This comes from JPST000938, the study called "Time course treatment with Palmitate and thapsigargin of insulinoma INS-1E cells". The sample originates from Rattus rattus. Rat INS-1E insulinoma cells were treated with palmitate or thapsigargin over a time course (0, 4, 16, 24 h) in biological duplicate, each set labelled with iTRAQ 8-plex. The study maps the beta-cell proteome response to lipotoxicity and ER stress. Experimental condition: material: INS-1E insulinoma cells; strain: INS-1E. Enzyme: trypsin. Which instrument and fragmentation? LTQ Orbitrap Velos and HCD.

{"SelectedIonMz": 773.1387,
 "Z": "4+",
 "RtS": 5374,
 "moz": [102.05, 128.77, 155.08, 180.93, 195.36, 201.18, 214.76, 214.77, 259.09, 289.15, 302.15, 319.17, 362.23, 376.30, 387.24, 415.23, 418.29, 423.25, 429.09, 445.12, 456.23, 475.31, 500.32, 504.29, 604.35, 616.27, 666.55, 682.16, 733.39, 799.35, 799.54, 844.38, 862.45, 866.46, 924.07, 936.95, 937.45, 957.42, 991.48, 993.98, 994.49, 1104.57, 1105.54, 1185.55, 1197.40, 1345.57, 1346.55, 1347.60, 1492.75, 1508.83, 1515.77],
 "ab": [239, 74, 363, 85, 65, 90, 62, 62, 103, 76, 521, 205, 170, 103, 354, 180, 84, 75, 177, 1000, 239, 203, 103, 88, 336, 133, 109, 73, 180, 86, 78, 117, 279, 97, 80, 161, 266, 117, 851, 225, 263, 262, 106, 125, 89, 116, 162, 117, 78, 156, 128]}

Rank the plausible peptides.
#1 (itraq8)-GIEEEEILPGFILC(cam)DLNNLC(cam)HSGR | 99%

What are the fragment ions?
319.17 is y3+, 456.23 is y4+, 616.27 is y5+, 957.42 is y8+, 1185.55 is y10+, 1345.57 is y11+, 936.95 is y16++, 362.23 is b1+, 475.31 is b2+, 604.35 is b3+, 733.39 is b4+, 862.45 is b5+, 991.48 is b6+, 1104.57 is b7+, 302.15 is y3-NH3+, 1105.54 is y19-H2O++, 155.08 is int PG, 259.09 is int EE, 415.23 is int LPGF, 102.05 is imm E, 937.45 is y16++ 13C

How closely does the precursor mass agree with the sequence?
Against the calculated m/z of 773.1389, the error is -0.2 ppm.

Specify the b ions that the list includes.
b1, b2, b3, b4, b5, b6 and b7.

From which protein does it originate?
G1 to S phase transition 1 (Gspt1, M0RC00, Rattus norvegicus), residues 505 to 528.

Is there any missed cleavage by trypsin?
No missed sites.